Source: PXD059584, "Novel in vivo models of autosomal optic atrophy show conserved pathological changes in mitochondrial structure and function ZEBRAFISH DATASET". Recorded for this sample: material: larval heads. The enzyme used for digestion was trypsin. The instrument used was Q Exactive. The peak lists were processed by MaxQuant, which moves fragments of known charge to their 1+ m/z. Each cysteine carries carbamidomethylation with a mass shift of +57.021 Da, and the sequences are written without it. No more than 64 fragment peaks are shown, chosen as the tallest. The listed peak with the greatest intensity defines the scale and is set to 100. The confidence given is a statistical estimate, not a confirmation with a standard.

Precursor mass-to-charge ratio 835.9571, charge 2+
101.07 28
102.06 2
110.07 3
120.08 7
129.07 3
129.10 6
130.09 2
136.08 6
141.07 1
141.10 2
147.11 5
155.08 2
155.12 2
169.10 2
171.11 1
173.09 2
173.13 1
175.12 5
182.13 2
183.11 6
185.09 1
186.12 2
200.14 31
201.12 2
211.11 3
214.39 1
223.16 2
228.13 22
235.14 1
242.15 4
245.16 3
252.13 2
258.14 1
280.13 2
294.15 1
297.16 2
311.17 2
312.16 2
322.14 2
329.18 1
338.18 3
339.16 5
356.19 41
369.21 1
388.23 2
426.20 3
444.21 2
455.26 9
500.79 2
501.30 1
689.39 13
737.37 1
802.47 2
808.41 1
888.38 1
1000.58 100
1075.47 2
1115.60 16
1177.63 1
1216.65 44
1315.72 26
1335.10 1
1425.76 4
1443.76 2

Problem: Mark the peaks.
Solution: 175.12 [y1 +R] | 388.23 [y3 +NV] | 689.39 [y6 +STL] | 802.47 [y7 +I] | 1000.58 [y9 +PT] | 500.79 [y9^2] | 1115.60 [y10 +D] | 1216.65 [y11 +T] | 1315.72 [y12 +V] | 228.13 [b2 +NL] | 356.19 [b3 +Q] | 455.26 [b4 +V] | 1425.76 [y13-H2O] | 211.11 [b2-NH3] | 338.18 [b3-H2O] | 339.16 [b3-NH3] | 200.14 [a2] | 173.13 [internal VT-CO] | 183.11 [internal VT-H2O] | 201.12 [internal VT] | 242.15 [internal LQ] | 311.17 [internal QVT-H2O] | 329.18 [internal QVT] | 444.21 [internal QVTD] | 101.07 [Imm-Q]

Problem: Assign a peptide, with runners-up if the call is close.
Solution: NLQVTDPTISTLNVR
Assignment confidence: 0.99

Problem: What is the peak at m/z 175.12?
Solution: The signal at m/z 175.12 is annotated y1: the last residue (R), charge 1+.

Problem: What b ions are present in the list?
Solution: b2, b3 and b4.